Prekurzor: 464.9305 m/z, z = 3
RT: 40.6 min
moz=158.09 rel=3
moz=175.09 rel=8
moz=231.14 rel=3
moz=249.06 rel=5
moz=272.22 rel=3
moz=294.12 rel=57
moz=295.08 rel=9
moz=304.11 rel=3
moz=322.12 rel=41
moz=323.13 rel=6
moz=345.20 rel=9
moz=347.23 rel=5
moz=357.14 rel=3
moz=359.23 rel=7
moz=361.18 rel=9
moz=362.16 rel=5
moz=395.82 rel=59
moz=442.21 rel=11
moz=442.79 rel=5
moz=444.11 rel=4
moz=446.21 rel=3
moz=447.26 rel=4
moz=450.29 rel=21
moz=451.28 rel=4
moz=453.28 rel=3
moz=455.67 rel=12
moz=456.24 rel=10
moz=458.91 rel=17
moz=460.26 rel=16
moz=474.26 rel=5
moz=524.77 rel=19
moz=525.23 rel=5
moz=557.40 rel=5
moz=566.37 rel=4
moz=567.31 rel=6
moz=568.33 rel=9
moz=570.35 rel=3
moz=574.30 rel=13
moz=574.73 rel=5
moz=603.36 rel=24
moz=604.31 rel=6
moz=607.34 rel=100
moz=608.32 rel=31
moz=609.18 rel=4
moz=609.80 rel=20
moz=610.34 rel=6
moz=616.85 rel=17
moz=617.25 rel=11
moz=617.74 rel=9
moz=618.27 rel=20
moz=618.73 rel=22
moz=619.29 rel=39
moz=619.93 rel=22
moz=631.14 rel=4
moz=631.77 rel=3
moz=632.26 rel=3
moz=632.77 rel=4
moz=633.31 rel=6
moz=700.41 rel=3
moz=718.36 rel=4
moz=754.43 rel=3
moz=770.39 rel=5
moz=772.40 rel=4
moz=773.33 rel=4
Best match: [+304.2071]-RLTDEEVAR, probability 99%
PTMs: a TMTpro tag on the N-terminus | Precursor mass error: +0.2 ppm | Explained intensity: 27% | Bonds covered: 5 of 8 | Protein match: Putative secreted protein (KY5_1276c, A0A291Q495) | Taxon: Streptomyces formicae
Fragment assignments:
175.09 y_1
345.20 y_3
395.82 b_4^2
456.24 y_4-H2O
458.91 precursor-H2O^3
460.26 b_5^2
474.26 y_4
524.77 b_6^2
557.40 b_2-NH3
574.30 b_2 or b_7^2
603.36 y_5
604.31 y_5+i
609.80 b_8^2
718.36 y_6

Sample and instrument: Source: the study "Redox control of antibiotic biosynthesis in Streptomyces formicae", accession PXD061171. Source organism: Streptomyces formicae. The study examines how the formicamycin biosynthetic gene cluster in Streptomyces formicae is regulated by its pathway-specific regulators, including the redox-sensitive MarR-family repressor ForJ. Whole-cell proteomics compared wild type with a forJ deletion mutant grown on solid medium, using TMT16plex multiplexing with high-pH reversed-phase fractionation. Sample conditions: material: whole-cell biomass; medium: SFM agar; time: 5 days growth. Protein digestion was performed with trypsin. The instrument was Orbitrap Eclipse, and the fragmentation method was CID. Expect fragment mass errors of up to 0.5 m/z.